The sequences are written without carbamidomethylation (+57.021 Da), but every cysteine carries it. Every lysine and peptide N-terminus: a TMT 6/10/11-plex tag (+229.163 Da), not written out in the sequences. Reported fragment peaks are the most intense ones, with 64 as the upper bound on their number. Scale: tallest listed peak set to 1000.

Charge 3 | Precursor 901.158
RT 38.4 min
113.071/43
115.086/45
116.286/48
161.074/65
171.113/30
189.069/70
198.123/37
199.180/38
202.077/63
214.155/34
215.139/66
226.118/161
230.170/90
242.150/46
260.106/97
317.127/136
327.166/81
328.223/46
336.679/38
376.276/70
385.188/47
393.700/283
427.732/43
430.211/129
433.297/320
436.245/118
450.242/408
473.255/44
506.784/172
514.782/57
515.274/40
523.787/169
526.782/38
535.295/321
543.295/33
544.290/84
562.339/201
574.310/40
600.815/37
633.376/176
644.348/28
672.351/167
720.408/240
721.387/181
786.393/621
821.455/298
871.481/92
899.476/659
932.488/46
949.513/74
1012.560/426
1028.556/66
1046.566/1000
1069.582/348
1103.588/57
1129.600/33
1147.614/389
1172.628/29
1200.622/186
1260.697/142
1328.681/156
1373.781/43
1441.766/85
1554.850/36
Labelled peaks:
* 376.276 = y1
* 433.297 = y2
* 562.339 = y3
* 633.376 = y4
* 720.408 = y5
* 821.455 = y6
* 949.513 = y7
* 1046.566 = y8
* 523.787 = y8(2+)
* 1147.614 = y9
* 574.310 = y9(2+)
* 1260.697 = y10
* 1373.781 = y11
* 473.255 = b2
* 544.290 = b3
* 672.351 = b4
* 786.393 = b5
* 899.476 = b6
* 1012.560 = b7
* 1069.582 = b8
* 1200.622 = b9
* 1328.681 = b10
* 1441.766 = b11
* 1554.850 = b12
* 932.488 = y7-NH3
* 1028.556 = y8-H2O
* 514.782 = y8-H2O(2+)
* 515.274 = y8-NH3(2+)
* 1129.600 = y9-H2O
* 871.481 = a6
* 1172.628 = a9
* 161.074 = int. GM-CO
* 171.113 = int. IG
* 189.069 = int. GM
* 198.123 = int. PQ-CO
* 214.155 = int. QL-CO
* 215.139 = int. IT
* 226.118 = int. PQ
* 242.150 = int. QL
* 260.106 = int. MQ
* 317.127 = int. GMQ
* 327.166 = int. TPQ
* 328.223 = int. LIT
* 430.211 = int. IGMQ
* 230.170 = whole tag
Sequence: ENAQNIIGMQLITPQTSAEGK (0.99)
PTMs: only the fixed ones
Matched intensity: 78%
Bond coverage: 19 of 20
Protein: Succinate--CoA ligase [ADP-forming] subunit beta (sucC, A0A411DKH7)
Position in protein: 75-95
Residues the ladder does not order: E1-N2

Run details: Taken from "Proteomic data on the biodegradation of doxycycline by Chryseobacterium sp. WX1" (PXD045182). Source organism: Chryseobacterium sp. P567. Sample details: strain: WX1; material: cells; time: 24 h; medium: doxycycline degradation medium. Digestion was done with trypsin. Mass spectrometer Orbitrap Exploris 480, fragmentation HCD.